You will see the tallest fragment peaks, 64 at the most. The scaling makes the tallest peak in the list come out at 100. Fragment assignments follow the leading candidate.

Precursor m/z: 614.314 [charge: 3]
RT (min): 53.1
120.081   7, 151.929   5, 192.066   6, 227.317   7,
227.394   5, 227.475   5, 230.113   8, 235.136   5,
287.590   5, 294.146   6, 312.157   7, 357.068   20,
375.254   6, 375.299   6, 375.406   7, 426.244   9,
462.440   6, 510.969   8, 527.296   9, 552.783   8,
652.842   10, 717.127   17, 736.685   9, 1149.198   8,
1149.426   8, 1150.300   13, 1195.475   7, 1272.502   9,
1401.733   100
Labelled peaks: 426.244 -> y4, 527.296 -> y5, 552.783 -> y10 2+, 652.842 -> y12 2+, 1401.733 -> y13, 312.157 -> b3, 294.146 -> b3-H2O, 230.113 -> internal TQ, 120.081 -> imm. F
Possible peptides: {"[Gln->pyro-Glu]-QVTQPTVGMNFKTPRGP": "strong"}
Modified residues: cyclisation to pyroglutamate on the N-terminus
Elemental formula: C81H129N23O24S
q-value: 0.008
Protein: Small ribosomal subunit protein eS17 (RPS17, P08708)
Location: 118-134

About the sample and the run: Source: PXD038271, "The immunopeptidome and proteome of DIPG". Sample source (organism): Homo sapiens. Immunopeptidomics of patient-derived diffuse intrinsic pontine glioma (DIPG) cell lines to find HLA class I-presented peptide targets for immunotherapy. Four HLA-A*02:01-positive cell lines were lysed and HLA complexes captured sequentially, first with the anti-HLA-A2 antibody BB7.2, then with the pan class I antibody W6/32, giving one run per antibody per line. The peptides were analyzed without enzymatic digestion.